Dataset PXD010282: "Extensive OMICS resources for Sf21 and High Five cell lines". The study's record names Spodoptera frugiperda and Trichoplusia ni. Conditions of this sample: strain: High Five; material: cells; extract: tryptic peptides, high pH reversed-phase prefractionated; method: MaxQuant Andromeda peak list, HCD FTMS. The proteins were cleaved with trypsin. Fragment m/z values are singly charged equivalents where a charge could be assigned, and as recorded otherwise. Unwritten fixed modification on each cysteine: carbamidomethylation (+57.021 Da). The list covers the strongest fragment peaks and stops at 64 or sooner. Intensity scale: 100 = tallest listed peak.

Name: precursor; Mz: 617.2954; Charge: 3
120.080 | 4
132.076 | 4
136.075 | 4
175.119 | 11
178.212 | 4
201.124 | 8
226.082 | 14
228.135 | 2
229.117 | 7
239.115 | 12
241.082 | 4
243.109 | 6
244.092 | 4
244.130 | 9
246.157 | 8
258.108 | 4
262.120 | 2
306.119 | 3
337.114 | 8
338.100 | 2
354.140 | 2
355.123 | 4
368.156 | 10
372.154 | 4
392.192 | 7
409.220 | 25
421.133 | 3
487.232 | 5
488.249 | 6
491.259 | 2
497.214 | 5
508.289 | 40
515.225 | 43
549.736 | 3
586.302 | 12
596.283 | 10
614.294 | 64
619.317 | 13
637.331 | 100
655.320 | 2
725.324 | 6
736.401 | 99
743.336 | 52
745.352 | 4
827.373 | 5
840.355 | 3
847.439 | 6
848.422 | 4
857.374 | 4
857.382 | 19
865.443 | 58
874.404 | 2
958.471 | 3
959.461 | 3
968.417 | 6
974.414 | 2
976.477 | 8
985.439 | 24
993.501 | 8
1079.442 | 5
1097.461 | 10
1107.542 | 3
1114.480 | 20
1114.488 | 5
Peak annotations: y1 175.119, y2 246.157, y3 409.220, y4 508.289, y5 637.331, y6 736.401, y7 865.443, y8 993.501, y9 1107.542, b2 239.115, b3 368.156, b4 515.225, b5 614.294, b6 743.336, b7 857.382, b8 985.439, b9 1114.480, y3-NH3 392.192, y4-NH3 491.259, y5-H2O 619.317, y7-H2O 847.439, y7-NH3 848.422, y8-NH3 976.477, y8-H2O++ 488.249, b4-H2O 497.214, b5-H2O 596.283, b6-H2O 725.324, b7-NH3 840.355, b8-NH3 968.417, b9-NH3 1097.461, a4 487.232, a5 586.302, int. VE-CO 201.124, int. EN-H2O 226.082, int. VE 229.117, int. NQ 243.109, int. EN 244.092, int. QE 258.108, int. ENQ-H2O 354.140, int. ENQ 372.154, imm. F 120.080, imm. Y 136.075
Suggested sequence: HTEFVENQEVEVYAR (secure, 99%)
Precursor mass error: +0.1 ppm | Intensity explained: 90% | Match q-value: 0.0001 | Protein's organism: Trichoplusia ni | Precursor neutral mass: 1848.864 Da